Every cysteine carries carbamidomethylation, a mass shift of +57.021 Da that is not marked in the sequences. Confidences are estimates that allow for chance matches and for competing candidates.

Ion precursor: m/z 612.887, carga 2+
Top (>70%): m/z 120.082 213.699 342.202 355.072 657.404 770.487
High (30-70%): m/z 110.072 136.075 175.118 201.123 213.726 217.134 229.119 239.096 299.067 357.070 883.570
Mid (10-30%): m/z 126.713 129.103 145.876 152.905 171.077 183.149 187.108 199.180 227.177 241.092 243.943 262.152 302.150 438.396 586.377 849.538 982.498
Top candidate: LDLLLAQAIVR (very high)
Molecular formula: C56H101N15O15
Calculated mass: 1223.7602 Da
Share of listed intensity explained: 34%
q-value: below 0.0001
Source protein: 2-C-methyl-D-erythritol 4-phosphate cytidylyltransferase (ispD, P9WKG9)
Observed mass: 1223.759 Da
Peaks accounted for: 657.40: y6, 770.49: y7, 342.20: b3, 175.12: y1, 229.12: b2, 201.12: a2, 883.57: y8

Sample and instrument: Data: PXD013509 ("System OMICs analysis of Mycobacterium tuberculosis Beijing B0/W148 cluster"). The biological material was derived from Mycobacterium tuberculosis. Cells grown statically in Middlebrook 7H9 with OADC, bead-beating lysis, SDS/DTT, 1D SDS-PAGE, in-gel trypsin digestion (fractionated or total load), C18 cleanup; nano-LC C18 with Q Exactive HF, data-dependent top-25 HCD. The sample was digested using trypsin.